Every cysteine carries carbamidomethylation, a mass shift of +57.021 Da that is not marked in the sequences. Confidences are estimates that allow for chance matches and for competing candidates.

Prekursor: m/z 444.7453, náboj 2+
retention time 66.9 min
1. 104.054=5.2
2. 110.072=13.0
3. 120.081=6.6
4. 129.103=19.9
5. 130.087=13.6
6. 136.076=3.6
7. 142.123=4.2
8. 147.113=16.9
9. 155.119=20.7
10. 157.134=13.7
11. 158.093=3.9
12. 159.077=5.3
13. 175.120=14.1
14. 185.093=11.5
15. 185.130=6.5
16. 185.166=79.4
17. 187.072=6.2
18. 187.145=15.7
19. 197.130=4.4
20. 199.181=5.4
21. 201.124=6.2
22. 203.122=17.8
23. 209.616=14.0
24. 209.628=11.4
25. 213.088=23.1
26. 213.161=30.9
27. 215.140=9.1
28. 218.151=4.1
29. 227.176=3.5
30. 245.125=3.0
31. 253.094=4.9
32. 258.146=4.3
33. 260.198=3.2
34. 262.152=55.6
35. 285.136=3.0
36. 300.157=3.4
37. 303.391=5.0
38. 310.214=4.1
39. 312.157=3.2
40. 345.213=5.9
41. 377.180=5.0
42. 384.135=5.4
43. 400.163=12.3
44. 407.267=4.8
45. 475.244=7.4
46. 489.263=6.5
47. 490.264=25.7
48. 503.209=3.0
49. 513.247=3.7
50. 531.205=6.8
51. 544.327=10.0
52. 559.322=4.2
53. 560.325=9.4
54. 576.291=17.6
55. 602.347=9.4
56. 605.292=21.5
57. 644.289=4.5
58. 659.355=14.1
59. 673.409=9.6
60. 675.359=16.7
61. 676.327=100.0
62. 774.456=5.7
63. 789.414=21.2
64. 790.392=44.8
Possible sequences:
1) VLADLDSR - 99%
Molecular formula: C37H65N11O14
Precursor error: +5.4 ppm
Share of listed intensity explained: 46%
Neutral mass: 887.476 Da
Order taken from the database: none
Assignments: 157.13 [internal LA-CO]; 158.09 [y1-NH3+]; 159.08 [internal AD-CO]; 175.12 [y1+]; 185.13 [internal LA]; 185.17 [a2+]; 187.07 [internal AD]; 213.16 [b2+]; 245.13 [y2-NH3+]; 262.15 [y2+]; 300.16 [internal LAD]; 377.18 [y3+]; 490.26 [y4+]; 605.29 [y5+]; 676.33 [y6+]; 789.41 [y7+]
Probable co-eluting peptide: VMDHFIK, 2+, precursor 445.24. Ions: 147.11 [y1+]; 260.20 [y2+]; 407.27 [y3+]; 544.33 [y4+]; 659.36 [y5+]; 790.39 [y6+]

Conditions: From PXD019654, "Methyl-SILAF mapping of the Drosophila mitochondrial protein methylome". Sample: Drosophila melanogaster. Cleavage enzyme: trypsin. Method used for fragmentation: HCD.